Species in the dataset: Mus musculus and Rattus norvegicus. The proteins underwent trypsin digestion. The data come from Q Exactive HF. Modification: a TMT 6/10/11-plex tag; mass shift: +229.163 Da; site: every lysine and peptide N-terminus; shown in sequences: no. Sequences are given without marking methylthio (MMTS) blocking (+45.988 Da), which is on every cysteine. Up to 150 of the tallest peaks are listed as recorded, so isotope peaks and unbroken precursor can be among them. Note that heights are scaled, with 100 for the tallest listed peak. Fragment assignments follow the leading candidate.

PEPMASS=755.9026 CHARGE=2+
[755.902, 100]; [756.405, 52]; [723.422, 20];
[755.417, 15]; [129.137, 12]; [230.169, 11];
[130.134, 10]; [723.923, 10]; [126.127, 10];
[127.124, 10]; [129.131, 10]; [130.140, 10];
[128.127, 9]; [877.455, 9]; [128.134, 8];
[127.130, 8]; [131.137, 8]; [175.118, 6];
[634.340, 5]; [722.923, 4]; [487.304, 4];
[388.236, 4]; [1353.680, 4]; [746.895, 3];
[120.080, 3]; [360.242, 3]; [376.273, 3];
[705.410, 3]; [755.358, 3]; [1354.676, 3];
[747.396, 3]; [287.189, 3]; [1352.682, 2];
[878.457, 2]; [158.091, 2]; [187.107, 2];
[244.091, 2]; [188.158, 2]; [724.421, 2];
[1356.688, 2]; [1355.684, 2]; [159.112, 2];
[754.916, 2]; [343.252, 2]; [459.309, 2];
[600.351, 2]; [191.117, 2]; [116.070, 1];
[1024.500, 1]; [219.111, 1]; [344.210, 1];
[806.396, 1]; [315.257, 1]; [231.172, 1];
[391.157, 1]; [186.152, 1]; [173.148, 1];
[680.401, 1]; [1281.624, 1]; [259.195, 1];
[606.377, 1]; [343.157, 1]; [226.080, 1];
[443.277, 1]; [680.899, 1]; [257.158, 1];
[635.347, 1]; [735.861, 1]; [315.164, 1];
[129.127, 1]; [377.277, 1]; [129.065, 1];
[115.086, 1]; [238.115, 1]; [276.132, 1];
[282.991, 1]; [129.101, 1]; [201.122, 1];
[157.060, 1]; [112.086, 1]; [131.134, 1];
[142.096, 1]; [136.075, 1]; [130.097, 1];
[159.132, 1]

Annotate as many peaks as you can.
175.12 -> y1, 634.34 -> y6, 806.40 -> y8, 1024.50 -> y10, 287.19 -> b1, 388.24 -> b2, 487.30 -> b3, 705.41 -> b5, 877.46 -> b7, 158.09 -> y1-NH3, 257.16 -> y2-NH3, 259.20 -> a1, 360.24 -> a2, 459.31 -> a3, 746.90 -> parent-H2O 2+, 755.90 -> parent 2+, 244.09 -> internal-AGD, 276.13 -> internal-FAG, 343.16 -> internal-AGDV, 391.16 -> internal-FAGD, 112.09 -> R-NH3 immonium, 120.08 -> F immonium, 230.17 -> tag ion, 126.13 -> tag reporter, 127.12 -> tag reporter, 127.13 -> tag reporter, 128.13 -> tag reporter, 128.13 -> tag reporter, 129.13 -> tag reporter, 129.13 -> tag reporter, 129.14 -> tag reporter, 130.13 -> tag reporter, 130.14 -> tag reporter, 131.13 -> tag reporter, 131.14 -> tag reporter, 231.17 -> tag ion isotope, 635.35 -> y6 isotope, 747.40 -> parent-H2O 2+ isotope, 756.41 -> parent 2+ isotope, 878.46 -> b7 isotope

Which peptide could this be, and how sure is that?
GTVFAGDVSSSVR 99%